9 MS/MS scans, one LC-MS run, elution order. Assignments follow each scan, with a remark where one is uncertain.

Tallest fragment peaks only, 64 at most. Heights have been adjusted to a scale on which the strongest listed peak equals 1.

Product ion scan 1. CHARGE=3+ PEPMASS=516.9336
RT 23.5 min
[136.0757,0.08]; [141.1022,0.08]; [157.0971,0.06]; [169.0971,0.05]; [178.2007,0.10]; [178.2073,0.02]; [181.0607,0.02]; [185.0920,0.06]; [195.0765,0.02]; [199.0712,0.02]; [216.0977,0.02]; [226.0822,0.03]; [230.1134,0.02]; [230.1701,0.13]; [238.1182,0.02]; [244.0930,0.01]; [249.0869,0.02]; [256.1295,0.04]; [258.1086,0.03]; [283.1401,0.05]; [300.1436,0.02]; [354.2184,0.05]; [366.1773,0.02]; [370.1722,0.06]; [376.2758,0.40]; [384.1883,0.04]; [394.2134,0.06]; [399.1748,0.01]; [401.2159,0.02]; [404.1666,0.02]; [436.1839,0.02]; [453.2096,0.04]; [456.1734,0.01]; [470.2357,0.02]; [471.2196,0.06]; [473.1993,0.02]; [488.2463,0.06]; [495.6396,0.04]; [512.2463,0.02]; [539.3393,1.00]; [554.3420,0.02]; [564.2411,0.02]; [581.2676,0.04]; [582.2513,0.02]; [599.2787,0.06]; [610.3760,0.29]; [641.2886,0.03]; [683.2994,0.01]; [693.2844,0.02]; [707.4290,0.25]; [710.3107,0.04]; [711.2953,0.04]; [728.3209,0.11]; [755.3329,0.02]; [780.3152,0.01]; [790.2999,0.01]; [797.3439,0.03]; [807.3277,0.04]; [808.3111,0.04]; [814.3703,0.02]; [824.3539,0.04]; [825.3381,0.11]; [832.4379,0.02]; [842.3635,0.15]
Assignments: 376.2758 is y1 +K(tmt) | 539.3393 is y2 +Y | 610.3760 is y3 +A | 707.4290 is y4 +P | 354.2184 is y4^2 | 185.0920 is b2 +SP | 256.1295 is b3 +A | 370.1722 is b4 +N | 471.2196 is b5 +T | 599.2787 is b6 +Q | 728.3209 is b7 +E | 842.3635 is b8 +N | 238.1182 is b3-18 | 453.2096 is b5-18 | 581.2676 is b6-18 | 582.2513 is b6-17 | 710.3107 is b7-18 | 711.2953 is b7-17 | 824.3539 is b8-18 | 825.3381 is b8-17 | 157.0971 is a2 | 814.3703 is a8 | 141.1022 is int. PA-28 | 169.0971 is int. PA | 216.0977 is int. NT | 226.0822 is int. EN-18 | 230.1134 is int. TQ | 244.0930 is int. EN | 258.1086 is int. QE | 283.1401 is int. PAN | 384.1883 is int. PANT | 473.1993 is int. NTQE | 512.2463 is int. PANTQ | 641.2886 is int. PANTQE | 136.0757 is imm. Y | 230.1701 is intact tag
Match: SPANTQENPAYK(tmt) (almost certain, 99%)
Molecular formula: C64[13C]4H106N17[15N]O23 | Theoretical neutral mass: 1547.7783 Da | Bonds covered: 10 of 11 | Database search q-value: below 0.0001 | Protein match: Peroxisomal acyl-coenzyme A oxidase 2 (Acox2, Q9QXD1) | Position in protein: 656-667 | Taxon: Mus musculus | Order taken from the database: S1-P2

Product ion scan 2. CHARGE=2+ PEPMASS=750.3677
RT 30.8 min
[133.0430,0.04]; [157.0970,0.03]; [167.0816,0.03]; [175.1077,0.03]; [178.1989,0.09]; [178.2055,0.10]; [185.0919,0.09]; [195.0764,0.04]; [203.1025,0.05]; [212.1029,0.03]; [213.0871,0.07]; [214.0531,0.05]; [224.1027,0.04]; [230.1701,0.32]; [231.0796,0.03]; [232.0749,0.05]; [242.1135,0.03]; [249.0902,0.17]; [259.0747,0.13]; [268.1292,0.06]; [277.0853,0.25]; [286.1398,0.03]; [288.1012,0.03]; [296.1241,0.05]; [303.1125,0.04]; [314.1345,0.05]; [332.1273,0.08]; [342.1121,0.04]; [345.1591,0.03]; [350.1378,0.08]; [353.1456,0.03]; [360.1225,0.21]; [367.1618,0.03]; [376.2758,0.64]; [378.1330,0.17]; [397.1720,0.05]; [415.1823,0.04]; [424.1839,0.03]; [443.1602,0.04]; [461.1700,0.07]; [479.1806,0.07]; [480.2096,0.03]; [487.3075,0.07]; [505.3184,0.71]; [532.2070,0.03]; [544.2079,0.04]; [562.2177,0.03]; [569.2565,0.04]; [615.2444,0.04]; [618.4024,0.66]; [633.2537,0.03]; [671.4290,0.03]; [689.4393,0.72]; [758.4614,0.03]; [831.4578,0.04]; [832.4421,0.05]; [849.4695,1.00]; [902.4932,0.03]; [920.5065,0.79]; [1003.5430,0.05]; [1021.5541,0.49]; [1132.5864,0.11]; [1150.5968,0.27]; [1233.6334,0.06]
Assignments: 376.2758 is y1 +K(tmt) | 505.3184 is y2 +E | 618.4024 is y3 +L | 689.4393 is y4 +A | 849.4695 is y5 +C(cam) | 920.5065 is y6 +A | 1021.5541 is y7 +T | 1150.5968 is y8 +E | 203.1025 is b2 +TT | 350.1378 is b3 +M(ox) | 479.1806 is b4 +E | 487.3075 is y2-18 | 671.4290 is y4-18 | 831.4578 is y5-18 | 832.4421 is y5-17 | 902.4932 is y6-18 | 1003.5430 is y7-18 | 1132.5864 is y8-18 | 1233.6334 is y9-64 | 185.0919 is b2-18 | 286.1398 is b3-64 | 332.1273 is b3-18 | 415.1823 is b4-64 | 461.1700 is b4-18 | 562.2177 is b5-18 | 633.2537 is b6-18 | 175.1077 is a2 | 231.0796 is int. TM(ox)-18 | 232.0749 is int. AC(cam) | 249.0902 is int. TM(ox) | 259.0747 is int. M(ox)E-18 | 277.0853 is int. M(ox)E | 303.1125 is int. AC(cam)A | 345.1591 is int. C(cam)AL | 360.1225 is int. TM(ox)E-18 | 378.1330 is int. TM(ox)E | 133.0430 is imm. C(cam) | 230.1701 is intact tag
Match: TTM(ox)ETAC(cam)ALEK(tmt) (almost certain, 99%)
Molecular formula: C58[13C]4H107N14[15N]O23S2 | Theoretical neutral mass: 1498.7210 Da | Bonds covered: 9 of 10 | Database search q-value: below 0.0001 | Protein match: F-box only protein 22 (Fbxo22, Q78JE5) | Position in protein: 126-136 | Taxon: Mus musculus | Order taken from the database: none

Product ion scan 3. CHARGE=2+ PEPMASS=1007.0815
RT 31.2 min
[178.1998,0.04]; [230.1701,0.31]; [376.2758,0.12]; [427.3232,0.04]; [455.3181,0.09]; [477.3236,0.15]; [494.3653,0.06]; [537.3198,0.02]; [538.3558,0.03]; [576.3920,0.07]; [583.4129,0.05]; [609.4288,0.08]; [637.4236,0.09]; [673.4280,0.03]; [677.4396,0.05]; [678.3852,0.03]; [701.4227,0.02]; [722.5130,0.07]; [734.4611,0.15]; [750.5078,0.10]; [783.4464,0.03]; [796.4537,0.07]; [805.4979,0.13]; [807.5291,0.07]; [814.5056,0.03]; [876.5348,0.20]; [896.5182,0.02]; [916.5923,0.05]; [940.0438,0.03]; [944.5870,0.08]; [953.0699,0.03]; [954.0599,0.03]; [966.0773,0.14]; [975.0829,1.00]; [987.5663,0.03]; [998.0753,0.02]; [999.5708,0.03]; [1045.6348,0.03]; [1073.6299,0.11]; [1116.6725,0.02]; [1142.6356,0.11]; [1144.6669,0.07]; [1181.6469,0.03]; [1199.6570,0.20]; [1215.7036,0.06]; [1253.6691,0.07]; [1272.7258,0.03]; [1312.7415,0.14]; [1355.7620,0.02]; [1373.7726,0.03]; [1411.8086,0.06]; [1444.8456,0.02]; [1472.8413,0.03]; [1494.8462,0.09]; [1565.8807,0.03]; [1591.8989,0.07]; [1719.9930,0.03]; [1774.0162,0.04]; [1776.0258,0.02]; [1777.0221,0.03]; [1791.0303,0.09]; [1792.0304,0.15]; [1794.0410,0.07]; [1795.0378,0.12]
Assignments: 376.2758 is y1 +K(tmt) | 477.3236 is y2 +T | 576.3920 is y3 +V | 677.4396 is y4 +T | 734.4611 is y5 +G | 805.4979 is y6 +A | 876.5348 is y7 +A | 1142.6356 is y9 +HE | 1199.6570 is y10 +G | 1312.7415 is y11 +L | 1411.8086 is y12 +V | 455.3181 is b2 +K(tmt)P | 701.4227 is b4 +M(ox)V | 814.5056 is b5 +L | 987.5663 is y8-18 | 1181.6469 is y10-18 | 1494.8462 is y13-64 | 1591.8989 is y14-64 | 538.3558 is b3-64 | 637.4236 is b4-64 | 750.5078 is b5-64 | 807.5291 is b6-64 | 944.5870 is b7-64 | 1073.6299 is b8-64 | 1144.6669 is b9-64 | 1215.7036 is b10-64 | 1272.7258 is b11-64 | 1373.7726 is b12-64 | 1472.8413 is b13-64 | 427.3232 is a2 | 673.4280 is a4 | 975.0829 is precursor-64^2 | 998.0753 is precursor-18^2 | 230.1701 is intact tag
Match: K(tmt)PM(ox)VLGHEAAGTVTK(tmt) (more likely than not, 80%) or (tmt)-KPM(ox)VLGHEAAGTVTK(tmt) (less likely, 15%)
Protein match: Sorbitol dehydrogenase (Sord, Q64442) | Position in protein: 64-78 | Taxon: Mus musculus

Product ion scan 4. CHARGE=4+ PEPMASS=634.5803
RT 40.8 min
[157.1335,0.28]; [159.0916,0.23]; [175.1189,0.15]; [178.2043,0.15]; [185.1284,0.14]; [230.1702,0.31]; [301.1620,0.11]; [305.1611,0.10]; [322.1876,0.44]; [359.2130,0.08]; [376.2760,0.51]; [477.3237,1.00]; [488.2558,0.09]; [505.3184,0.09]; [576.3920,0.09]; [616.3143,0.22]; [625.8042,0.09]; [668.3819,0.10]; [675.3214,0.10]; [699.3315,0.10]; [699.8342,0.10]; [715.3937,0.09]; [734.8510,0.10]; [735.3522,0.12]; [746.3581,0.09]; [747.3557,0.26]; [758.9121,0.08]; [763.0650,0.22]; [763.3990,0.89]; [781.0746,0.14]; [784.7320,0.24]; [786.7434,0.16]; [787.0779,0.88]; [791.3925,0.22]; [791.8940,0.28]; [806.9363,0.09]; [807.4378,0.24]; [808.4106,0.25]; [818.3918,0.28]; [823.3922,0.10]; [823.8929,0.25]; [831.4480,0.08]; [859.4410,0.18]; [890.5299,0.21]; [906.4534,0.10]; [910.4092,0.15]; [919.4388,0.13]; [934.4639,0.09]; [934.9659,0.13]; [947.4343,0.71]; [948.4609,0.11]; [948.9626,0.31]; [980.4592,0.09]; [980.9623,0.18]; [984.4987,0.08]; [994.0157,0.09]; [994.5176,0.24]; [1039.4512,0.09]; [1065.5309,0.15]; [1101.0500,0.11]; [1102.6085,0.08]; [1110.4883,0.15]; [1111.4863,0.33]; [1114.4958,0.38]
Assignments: 376.2760 is y1 +K(tmt) | 477.3237 is y2 +T | 576.3920 is y3 +V | 890.5299 is y6 +AWG | 1102.6085 is y8 +PD | 185.1284 is b2 +IA | 859.4410 is b8 | 823.3922 is b15^2 | 980.4592 is b18^2 +AWG | 157.1335 is a2 | 831.4480 is a8 | 301.1620 is int. SGR | 159.0916 is imm. W | 230.1702 is intact tag | 980.9623 is b18^2 isotope
Match: IASGRPYNPSM(ox)SRPDAWGVTK(tmt) (highly likely, 85%)
Molecular formula: C108[13C]4H176N31[15N]O33S | Theoretical neutral mass: 2534.2903 Da | Bonds covered: 7 of 20 | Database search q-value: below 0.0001 | Protein match: Betaine--homocysteine S-methyltransferase 1 (Bhmt, O35490) | Position in protein: 357-377 | Taxon: Mus musculus | Order taken from the database: I1-A2, S3-N8, P9-R13, P14-D15, A16-G18

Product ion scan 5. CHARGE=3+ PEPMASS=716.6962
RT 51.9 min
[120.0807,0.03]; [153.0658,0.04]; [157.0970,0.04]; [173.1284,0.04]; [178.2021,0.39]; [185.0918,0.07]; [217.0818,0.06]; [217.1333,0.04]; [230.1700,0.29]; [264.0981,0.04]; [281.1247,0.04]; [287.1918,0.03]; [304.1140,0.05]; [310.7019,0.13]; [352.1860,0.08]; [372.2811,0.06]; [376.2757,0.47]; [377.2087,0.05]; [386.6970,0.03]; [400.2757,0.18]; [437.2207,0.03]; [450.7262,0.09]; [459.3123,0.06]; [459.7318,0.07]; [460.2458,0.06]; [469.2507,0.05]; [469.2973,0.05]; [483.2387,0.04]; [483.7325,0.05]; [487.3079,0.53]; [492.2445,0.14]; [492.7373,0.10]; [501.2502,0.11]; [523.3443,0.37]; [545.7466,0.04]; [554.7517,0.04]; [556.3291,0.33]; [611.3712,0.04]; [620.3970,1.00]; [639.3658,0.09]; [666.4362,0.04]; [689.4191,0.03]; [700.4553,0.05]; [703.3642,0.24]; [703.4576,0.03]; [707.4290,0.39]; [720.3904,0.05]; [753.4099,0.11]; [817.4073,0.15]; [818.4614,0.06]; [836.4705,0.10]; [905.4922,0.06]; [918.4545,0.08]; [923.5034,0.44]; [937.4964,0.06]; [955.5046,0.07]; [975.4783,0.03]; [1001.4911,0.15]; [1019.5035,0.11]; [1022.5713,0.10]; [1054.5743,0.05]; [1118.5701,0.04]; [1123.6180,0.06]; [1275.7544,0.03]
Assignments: 376.2757 is y1 +K(tmt) | 523.3443 is y2 +F | 620.3970 is y3 +P | 310.7019 is y3^2 | 707.4290 is y4 +S | 836.4705 is y5 +E | 923.5034 is y6 +S | 1022.5713 is y7 +V | 1123.6180 is y8 +T | 287.1918 is b1 +(tmt)-G | 400.2757 is b2 +I | 487.3079 is b3 +S | 689.4191 is y4-18 | 818.4614 is y5-18 | 905.4922 is y6-18 | 469.2973 is b3-18 | 372.2811 is a2 | 459.3123 is a3 | 157.0970 is int. SP-28 | 185.0918 is int. SP | 217.0818 is int. SE | 304.1140 is int. SES | 120.0807 is imm. F | 230.1700 is intact tag
Match: (tmt)-GISC(cam)M(diox)NTTVSESPFK(tmt) (highly likely, 90%)
Molecular formula: C85[13C]8H152N20[15N]2O31S2 | Theoretical neutral mass: 2147.0644 Da | Bonds covered: 11 of 14 | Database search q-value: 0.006 | Protein match: Inorganic pyrophosphatase (Ppa1, Q9D819) | Position in protein: 239-253 | Taxon: Mus musculus | Order taken from the database: C4-T7

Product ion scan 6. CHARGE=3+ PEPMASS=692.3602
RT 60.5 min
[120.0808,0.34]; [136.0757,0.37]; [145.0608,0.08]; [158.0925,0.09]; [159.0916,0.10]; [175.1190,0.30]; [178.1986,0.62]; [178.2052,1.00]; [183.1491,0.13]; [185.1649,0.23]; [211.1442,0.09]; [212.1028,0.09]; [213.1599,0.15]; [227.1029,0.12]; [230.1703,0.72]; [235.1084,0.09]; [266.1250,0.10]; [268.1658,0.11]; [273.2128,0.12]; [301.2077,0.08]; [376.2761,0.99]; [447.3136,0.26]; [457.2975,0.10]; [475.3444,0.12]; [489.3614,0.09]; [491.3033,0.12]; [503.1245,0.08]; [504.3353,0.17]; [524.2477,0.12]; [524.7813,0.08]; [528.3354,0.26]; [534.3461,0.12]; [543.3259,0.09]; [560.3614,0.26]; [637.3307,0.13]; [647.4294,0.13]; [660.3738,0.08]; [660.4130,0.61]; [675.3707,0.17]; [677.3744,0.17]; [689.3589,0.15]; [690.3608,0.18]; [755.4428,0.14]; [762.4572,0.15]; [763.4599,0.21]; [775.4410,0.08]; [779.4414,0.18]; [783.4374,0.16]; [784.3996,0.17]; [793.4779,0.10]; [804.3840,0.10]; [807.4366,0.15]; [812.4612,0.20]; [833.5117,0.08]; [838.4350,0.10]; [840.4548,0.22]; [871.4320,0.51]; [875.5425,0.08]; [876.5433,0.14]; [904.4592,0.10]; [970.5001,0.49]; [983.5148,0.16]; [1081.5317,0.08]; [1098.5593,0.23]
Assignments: 376.2761 is y1 +K(tmt) | 904.4592 is y17^2 | 211.1442 is b2 +IP | 268.1658 is b3 +G | 812.4612 is b9 | 183.1491 is a2 | 230.1703 is intact tag
Match: IPGISSTGVGDGGNELGMGK(tmt) (about even, 60%)

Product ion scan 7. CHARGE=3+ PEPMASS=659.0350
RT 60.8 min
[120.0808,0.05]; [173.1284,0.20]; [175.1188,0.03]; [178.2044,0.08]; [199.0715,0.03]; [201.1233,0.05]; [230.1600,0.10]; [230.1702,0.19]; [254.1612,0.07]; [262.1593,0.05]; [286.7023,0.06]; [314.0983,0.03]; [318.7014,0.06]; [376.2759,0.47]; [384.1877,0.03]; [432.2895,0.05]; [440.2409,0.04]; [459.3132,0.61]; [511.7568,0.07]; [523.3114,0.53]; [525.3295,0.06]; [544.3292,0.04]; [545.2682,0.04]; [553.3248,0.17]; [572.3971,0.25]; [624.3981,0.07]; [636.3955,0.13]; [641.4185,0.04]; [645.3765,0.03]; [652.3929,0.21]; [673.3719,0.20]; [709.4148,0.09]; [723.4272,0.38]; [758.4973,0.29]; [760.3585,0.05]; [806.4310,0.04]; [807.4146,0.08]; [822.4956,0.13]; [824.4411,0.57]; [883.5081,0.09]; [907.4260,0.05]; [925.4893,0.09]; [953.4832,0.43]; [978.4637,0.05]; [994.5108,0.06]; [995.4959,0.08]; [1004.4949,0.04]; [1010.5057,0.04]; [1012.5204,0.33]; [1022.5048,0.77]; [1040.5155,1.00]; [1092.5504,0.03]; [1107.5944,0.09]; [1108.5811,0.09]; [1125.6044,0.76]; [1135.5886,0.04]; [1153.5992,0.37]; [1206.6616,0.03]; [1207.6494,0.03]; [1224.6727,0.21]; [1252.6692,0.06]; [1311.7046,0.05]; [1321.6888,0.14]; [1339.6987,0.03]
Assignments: 376.2759 is y1 +K(tmt) | 523.3114 is y2 +M(ox) | 262.1593 is y2^2 | 636.3955 is y3 +L | 318.7014 is y3^2 | 723.4272 is y4 +S | 822.4956 is y5 +V | 254.1612 is b2 +RP | 440.2409 is b3 +W | 553.3248 is b4 +I | 652.3929 is b5 +V | 709.4148 is b6 +G | 824.4411 is b7 +D | 953.4832 is b8 +E | 1040.5155 is b9 +S | 1153.5992 is b10 +I | 1252.6692 is b11 +V | 1339.6987 is b12 +S | 459.3132 is y2-64 | 230.1600 is y2-64^2 | 572.3971 is y3-64 | 286.7023 is y3-64^2 | 758.4973 is y5-64 | 806.4310 is b7-18 | 807.4146 is b7-17 | 1022.5048 is b9-18 | 511.7568 is b9-18^2 | 1135.5886 is b10-18 | 1321.6888 is b12-18 | 525.3295 is a4 | 624.3981 is a5 | 925.4893 is a8 | 1012.5204 is a9 | 1125.6044 is a10 | 1224.6727 is a11 | 1311.7046 is a12 | 173.1284 is int. SI-28 | 201.1233 is int. SI | 230.1702 is intact tag
Match: RPWIVGDESIVSLM(ox)K(tmt) (almost certain, 99%)
Molecular formula: C86[13C]4H148N21[15N]O25S | Theoretical neutral mass: 1974.0811 Da | Bonds covered: 13 of 14 | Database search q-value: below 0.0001 | Protein match: Kynureninase (Kynu, Q9CXF0) | Position in protein: 107-121 | Taxon: Mus musculus | Order taken from the database: R1-P2

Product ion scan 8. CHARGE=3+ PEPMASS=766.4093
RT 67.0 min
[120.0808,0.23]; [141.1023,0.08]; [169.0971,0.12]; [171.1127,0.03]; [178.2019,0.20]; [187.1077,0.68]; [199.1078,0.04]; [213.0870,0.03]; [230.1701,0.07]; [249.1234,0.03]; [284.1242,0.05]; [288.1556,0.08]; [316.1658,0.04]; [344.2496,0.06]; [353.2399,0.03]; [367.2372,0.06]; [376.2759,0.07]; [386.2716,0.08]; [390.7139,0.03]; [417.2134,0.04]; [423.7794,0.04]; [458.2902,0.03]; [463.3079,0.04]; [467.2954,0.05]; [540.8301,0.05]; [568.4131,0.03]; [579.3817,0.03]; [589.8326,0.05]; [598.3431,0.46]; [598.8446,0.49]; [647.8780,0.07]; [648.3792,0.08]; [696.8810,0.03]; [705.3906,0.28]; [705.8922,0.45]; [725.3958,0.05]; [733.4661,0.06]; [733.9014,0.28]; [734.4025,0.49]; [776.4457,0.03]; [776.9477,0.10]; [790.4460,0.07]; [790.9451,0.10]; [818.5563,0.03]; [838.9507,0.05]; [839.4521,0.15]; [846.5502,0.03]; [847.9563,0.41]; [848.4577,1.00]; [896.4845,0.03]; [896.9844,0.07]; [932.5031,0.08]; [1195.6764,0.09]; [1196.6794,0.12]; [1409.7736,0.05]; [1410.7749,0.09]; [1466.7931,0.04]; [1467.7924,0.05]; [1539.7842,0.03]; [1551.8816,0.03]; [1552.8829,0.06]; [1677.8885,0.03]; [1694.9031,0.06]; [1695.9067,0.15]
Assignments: 187.1077 is y2 +PA | 288.1556 is y3 +T | 386.2716 is b1 +(tmt)-R | 733.4661 is b4 +PIH | 367.2372 is b4^2 | 846.5502 is b5 +L | 423.7794 is b5^2 | 467.2954 is b6^2 +S | 540.8301 is b7^2 +F | 1195.6764 is b8 +D | 598.3431 is b8^2 | 647.8780 is b9^2 +V | 1409.7736 is b10 +D | 705.3906 is b10^2 | 1466.7931 is b11 +G | 733.9014 is b11^2 | 790.4460 is b12^2 +L | 1694.9031 is b13 +D | 847.9563 is b13^2 | 896.4845 is b14^2 +P | 169.0971 is y2-18 | 417.2134 is y4-18 | 579.3817 is b3-17 | 458.2902 is b6-18^2 | 589.8326 is b8-17^2 | 696.8810 is b10-17^2 | 1677.8885 is b13-17 | 838.9507 is b13-18^2 | 568.4131 is a3 | 818.5563 is a5 | 171.1127 is int. GL | 199.1078 is int. TP | 213.0870 is int. DP | 249.1234 is int. FT | 284.1242 is int. DPA | 316.1658 is int. PAF | 120.0808 is imm. F | 230.1701 is intact tag | 598.8446 is b8^2 isotope | 648.3792 is b9^2 isotope | 705.8922 is b10^2 isotope | 734.4025 is b11^2 isotope | 790.9451 is b12^2 isotope | 1196.6794 is b8 isotope | 1467.7924 is b11 isotope
Match: (tmt)-RPIHLSFDVDGLDPAFTPA (almost certain, 99%)
Molecular formula: C103[13C]4H162N25[15N]O30 | Theoretical neutral mass: 2296.2055 Da | Bonds covered: 14 of 18 | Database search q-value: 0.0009 | Protein match: Arginase-1 (Arg1, Q61176) | Position in protein: 225-243 | Taxon: Mus musculus | Order taken from the database: P2-H4, A15-F16, P18-A19

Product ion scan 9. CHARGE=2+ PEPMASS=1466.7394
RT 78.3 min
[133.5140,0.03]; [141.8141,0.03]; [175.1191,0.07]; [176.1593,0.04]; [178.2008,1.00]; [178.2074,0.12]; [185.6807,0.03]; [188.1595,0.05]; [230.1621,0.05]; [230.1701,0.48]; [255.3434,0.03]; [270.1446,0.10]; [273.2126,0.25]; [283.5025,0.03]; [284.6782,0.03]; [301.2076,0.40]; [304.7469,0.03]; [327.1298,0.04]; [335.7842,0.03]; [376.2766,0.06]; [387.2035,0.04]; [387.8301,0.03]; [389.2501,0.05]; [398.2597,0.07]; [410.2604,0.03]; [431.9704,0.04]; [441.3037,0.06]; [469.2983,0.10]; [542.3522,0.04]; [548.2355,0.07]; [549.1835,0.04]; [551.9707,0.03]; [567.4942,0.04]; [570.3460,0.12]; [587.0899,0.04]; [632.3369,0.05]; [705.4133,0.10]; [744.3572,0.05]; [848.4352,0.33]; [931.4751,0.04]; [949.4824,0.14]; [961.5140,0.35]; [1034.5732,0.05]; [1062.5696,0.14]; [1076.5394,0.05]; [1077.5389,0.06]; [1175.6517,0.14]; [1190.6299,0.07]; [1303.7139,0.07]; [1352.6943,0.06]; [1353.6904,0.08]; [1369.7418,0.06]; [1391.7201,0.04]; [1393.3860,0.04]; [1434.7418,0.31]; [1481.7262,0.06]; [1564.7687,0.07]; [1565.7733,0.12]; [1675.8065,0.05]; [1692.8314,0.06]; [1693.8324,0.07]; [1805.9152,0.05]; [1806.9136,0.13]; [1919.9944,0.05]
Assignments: 175.1191 is y1 +R | 389.2501 is y3 +TL | 632.3369 is y5 +NE | 961.5140 is y8 +MVV | 1076.5394 is y9 +D | 1352.6943 is y11 +YL | 1481.7262 is y12 +E | 301.2076 is b1 +(tmt)-A | 398.2597 is b2 +P | 469.2983 is b3 +A | 570.3460 is b4 +T | 848.4352 is b6 +YD | 949.4824 is b7 +T | 1062.5696 is b8 +L | 1175.6517 is b9 +L | 1303.7139 is b10 +Q | 1564.7687 is y13-64 | 1692.8314 is y14-64 | 1805.9152 is y15-64 | 931.4751 is b7-18 | 273.2126 is a1 | 441.3037 is a3 | 542.3522 is a4 | 1034.5732 is a8 | 270.1446 is int. PAT | 548.2355 is int. PATYD | 230.1701 is intact tag | 1077.5389 is y9 isotope | 1353.6904 is y11 isotope | 1565.7733 is y13-64 isotope | 1693.8324 is y14-64 isotope | 1806.9136 is y15-64 isotope
Match: (tmt)-APATYDTLLQM(ox)EYLDMVVNETLR with an M+1 precursor (almost certain, 99%)
Molecular formula: C126[13C]4H208N29[15N]O42S2 | Theoretical neutral mass: 2930.4608 Da | Bonds covered: 16 of 22 | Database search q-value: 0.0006 | Protein match: Cytochrome P450 3A13 (Cyp3a13, Q64464) | Position in protein: 343-365 | Taxon: Mus musculus | Order taken from the database: Y5-D6, Y13-L14, M16-V18, N19-E20, T21-L22

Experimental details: The specimen is from Mus musculus. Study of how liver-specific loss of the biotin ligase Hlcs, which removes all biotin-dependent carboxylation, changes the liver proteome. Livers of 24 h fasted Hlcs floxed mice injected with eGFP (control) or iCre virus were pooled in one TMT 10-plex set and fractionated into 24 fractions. The sample was digested using trypsin. Fragmentation by HCD; spectra measured on Orbitrap Fusion Lumos.